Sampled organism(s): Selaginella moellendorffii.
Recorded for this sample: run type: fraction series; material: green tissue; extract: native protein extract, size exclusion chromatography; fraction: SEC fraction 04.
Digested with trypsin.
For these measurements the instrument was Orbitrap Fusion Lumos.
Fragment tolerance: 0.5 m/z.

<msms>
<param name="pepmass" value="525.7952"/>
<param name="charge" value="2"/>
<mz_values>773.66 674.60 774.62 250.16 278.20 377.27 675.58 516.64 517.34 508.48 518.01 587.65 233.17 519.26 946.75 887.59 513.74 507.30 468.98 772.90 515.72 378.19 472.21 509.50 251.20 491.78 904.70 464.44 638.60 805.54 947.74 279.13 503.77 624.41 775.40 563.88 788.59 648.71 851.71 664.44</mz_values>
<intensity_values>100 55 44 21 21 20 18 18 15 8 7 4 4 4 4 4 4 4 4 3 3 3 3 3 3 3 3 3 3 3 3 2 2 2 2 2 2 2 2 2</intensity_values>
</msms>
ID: NYVSDLIVK
Assignment confidence: 99%
Mods: none
Error: +0.1 ppm
Explained intensity: 78%
Cleavages seen: 6 of 8
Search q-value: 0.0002
Precursor neutral mass: 1049.576 Da
Explained peaks:
ion	m/z
y(5)+	587.65
y(6)+	674.60
y(7)+	773.66
y(8)++	468.98
b(2)+	278.20
b(3)+	377.27
b(4)+	464.44
b(7)+	805.54
b(8)+	904.70
b(7)-NH3+	788.59
b(8)-NH3+	887.59
a(2)+	250.16
a(6)+	664.44
precursor-H2O++	516.64
b(3)+ isotope	378.19
y(6)+ isotope	675.58
y(7)+ isotope	774.62